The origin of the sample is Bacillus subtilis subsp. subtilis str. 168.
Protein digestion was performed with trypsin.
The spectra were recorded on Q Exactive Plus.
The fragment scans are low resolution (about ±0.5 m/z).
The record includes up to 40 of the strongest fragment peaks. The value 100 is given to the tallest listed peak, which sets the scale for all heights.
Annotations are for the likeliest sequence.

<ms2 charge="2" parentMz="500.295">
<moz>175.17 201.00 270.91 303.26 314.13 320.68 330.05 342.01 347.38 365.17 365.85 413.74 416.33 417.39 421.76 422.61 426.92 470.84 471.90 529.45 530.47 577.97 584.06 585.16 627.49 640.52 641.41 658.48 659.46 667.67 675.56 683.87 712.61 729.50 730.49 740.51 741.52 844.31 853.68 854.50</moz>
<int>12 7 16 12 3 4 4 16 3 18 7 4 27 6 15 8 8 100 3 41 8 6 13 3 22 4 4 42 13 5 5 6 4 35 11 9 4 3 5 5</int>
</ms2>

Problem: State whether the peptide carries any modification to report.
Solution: Yes, this peptide carries formylation on the N-terminus.

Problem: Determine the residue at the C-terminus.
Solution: Arginine (R)

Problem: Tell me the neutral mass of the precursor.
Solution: The neutral mass is 998.575 Da, from (m/z − 1.00728) × 2.

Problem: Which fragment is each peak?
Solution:
y1	175.17
y2	303.26
y3	416.33
y4	529.45
y5	658.48
y6	729.50
y6++	365.17
y7++	421.76
b3	342.01
y5-H2O	640.52
y5-NH3	641.41
a3	314.13
y3 M+1	417.39
y4 M+1	530.47
y5 M+1	659.46
y6 M+1	730.49

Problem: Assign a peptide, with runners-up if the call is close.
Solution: [Formyl]-EIAEILKR
Assignment confidence: 90%

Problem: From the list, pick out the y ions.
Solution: y1, y2, y3, y4, y5, y6 and y7.